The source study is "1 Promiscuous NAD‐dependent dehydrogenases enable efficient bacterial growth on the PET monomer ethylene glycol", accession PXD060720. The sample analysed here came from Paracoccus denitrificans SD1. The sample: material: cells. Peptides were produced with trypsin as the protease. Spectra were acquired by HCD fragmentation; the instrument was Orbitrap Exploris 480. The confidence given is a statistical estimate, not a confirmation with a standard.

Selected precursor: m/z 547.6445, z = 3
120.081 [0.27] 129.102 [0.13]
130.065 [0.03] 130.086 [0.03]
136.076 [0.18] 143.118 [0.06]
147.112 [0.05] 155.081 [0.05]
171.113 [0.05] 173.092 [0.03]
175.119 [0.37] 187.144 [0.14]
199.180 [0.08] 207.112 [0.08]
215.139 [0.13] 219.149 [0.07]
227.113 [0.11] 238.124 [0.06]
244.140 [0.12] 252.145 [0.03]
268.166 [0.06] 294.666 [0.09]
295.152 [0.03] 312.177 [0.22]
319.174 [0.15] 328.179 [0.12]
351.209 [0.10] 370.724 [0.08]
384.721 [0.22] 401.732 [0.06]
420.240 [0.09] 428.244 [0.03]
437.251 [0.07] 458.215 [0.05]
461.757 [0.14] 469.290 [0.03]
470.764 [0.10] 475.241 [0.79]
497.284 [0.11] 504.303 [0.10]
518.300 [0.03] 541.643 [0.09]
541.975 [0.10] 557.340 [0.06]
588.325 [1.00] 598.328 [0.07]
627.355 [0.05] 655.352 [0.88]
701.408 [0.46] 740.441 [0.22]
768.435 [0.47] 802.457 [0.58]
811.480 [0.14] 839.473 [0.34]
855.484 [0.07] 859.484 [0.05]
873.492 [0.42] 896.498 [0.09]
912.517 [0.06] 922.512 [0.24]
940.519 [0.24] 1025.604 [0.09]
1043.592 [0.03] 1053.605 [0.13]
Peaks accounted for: 175.12 -> y(1) +R | 312.18 -> y(2) +H | 475.24 -> y(3) +Y | 238.12 -> y(3)^2+ | 588.33 -> y(4) +I | 294.67 -> y(4)^2+ | 701.41 -> y(5) +L | 351.21 -> y(5)^2+ | 802.46 -> y(6) +T | 401.73 -> y(6)^2+ | 873.49 -> y(7) +A | 437.25 -> y(7)^2+ | 1043.59 -> y(9) +GL | 244.14 -> b(2) +SR | 497.28 -> b(5) +PGV | 598.33 -> b(6) +T | 655.35 -> b(7) +G | 328.18 -> b(7)^2+ | 768.44 -> b(8) +L | 384.72 -> b(8)^2+ | 839.47 -> b(9) +A | 420.24 -> b(9)^2+ | 940.52 -> b(10) +T | 470.76 -> b(10)^2+ | 1053.61 -> b(11) +L | 295.15 -> y(2)-NH3 | 458.22 -> y(3)-NH3 | 855.48 -> y(7)-H2O | 428.24 -> y(7)-H2O^2+ | 227.11 -> b(2)-NH3 | 319.17 -> b(7)-H2O^2+ | 922.51 -> b(10)-H2O | 461.76 -> b(10)-H2O^2+ | 518.30 -> b(11)-H2O^2+ | 469.29 -> a(5) | 627.36 -> a(7) | 740.44 -> a(8) | 811.48 -> a(9) | 1025.60 -> a(11) | 541.64 -> prec-H2O^3+ | 541.98 -> prec-NH3^3+ | 143.12 -> int(GL-CO) | 155.08 -> int(PG) | 171.11 -> int(GL) | 173.09 -> int(AT) | 187.14 -> int(TL-CO) | 215.14 -> int(TL) | 136.08 -> imm. Y
Assignment: SRPGVTGLATLIYHR
Confidence: 99%
Runners-up: -
Mods: none
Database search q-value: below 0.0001
Measured neutral mass: 1639.912 Da
Residues the ladder does not order: S1-R2, P3-V5